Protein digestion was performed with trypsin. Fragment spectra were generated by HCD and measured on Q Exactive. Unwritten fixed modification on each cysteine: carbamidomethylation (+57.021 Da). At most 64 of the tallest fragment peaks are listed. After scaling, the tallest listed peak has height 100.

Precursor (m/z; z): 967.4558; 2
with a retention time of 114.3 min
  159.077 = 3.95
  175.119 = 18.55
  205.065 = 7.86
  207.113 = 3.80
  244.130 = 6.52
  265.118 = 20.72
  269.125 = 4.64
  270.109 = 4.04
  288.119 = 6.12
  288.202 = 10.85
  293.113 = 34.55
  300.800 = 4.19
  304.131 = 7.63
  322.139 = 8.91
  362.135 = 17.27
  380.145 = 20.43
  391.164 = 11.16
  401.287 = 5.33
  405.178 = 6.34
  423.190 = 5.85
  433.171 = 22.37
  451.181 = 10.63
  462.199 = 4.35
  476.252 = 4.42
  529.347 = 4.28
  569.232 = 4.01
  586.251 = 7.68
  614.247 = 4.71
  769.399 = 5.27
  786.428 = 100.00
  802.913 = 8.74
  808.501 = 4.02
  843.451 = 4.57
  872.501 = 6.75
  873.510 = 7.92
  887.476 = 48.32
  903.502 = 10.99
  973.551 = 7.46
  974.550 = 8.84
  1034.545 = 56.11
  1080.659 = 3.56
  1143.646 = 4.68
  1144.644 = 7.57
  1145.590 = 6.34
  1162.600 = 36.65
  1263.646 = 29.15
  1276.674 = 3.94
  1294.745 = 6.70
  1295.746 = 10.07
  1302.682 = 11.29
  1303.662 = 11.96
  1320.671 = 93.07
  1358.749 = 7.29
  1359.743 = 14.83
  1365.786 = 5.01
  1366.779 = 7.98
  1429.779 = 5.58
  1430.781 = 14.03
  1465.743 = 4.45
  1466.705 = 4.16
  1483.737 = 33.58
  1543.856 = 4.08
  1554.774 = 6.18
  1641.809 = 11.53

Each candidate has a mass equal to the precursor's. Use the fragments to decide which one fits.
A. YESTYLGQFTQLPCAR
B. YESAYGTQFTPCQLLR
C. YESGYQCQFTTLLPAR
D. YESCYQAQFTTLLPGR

Candidate B. For the b and y ions, the match counts are 5 for A, 17 for B, 5 for C and 5 for D.

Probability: 99%
Matched peaks:
159.08: int SA
175.12: y1
265.12: a2
270.11: int ESA-H2O
288.12: int ESA
288.20: y2
293.11: b2
304.13: int SAY-H2O
322.14: int SAY
362.14: b3-H2O
380.15: b3
401.29: y3
423.19: a4
433.17: b4-H2O
451.18: b4
529.35: y4
586.25: a5
614.25: b5
769.40: y6-NH3
786.43: y6
887.48: y7
1034.55: y8
1162.60: y9
1263.65: y10
1320.67: y11
1466.71: y12-NH3
1483.74: y12
1554.77: y13
1641.81: y14
Probable second peptide in the scan: SVGM(ox)IAGGTGITPM(ox)LQVIR/2 at m/z 967.02, with b3 244.13, b4 391.16, y7 872.50, y8 973.55, y13 1358.75, y14 1429.78